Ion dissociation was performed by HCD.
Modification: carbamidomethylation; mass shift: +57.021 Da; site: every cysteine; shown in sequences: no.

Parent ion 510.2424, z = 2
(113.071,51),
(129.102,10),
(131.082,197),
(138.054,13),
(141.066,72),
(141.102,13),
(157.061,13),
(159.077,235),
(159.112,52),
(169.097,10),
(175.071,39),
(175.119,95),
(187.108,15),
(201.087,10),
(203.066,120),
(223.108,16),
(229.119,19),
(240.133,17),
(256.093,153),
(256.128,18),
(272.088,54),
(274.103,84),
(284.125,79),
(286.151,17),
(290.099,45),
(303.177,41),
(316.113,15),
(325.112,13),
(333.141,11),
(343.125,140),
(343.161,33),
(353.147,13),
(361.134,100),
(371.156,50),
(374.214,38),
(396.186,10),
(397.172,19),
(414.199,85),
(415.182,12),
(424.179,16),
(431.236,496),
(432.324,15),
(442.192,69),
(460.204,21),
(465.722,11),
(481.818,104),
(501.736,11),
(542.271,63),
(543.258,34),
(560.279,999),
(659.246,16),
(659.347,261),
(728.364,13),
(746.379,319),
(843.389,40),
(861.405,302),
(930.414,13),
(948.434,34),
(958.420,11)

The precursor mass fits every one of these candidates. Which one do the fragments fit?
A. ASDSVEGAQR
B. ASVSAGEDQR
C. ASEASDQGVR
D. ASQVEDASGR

Option A, ASDSVEGAQR. Matched b and y ions per candidate: 13 for A, 5 for B, 4 for C and 4 for D.

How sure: near certain
Explained peaks: y(1) 175.119, y(2) 303.177, y(3) 374.214, y(4) 431.236, y(5) 560.279, y(6) 659.347, y(7) 746.379, y(8) 861.405, y(9) 948.434, b(2) 159.077, b(3) 274.103, b(4) 361.134, b(5) 460.204, y(2)-NH3 286.151, y(5)-H2O 542.271, y(7)-H2O 728.364, y(8)-H2O 843.389, y(9)-H2O 2+ 465.722, b(2)-H2O 141.066, b(3)-H2O 256.093, b(4)-H2O 343.125, b(5)-H2O 442.192, a(2) 131.082, a(4) 333.141, int(SV-CO) 159.112, int(SV-H2O) 169.097, int(SD-CO) 175.071, int(SV) 187.108, int(SD) 203.066, int(VE) 229.119, int(SDS-H2O) 272.088, int(SDS) 290.099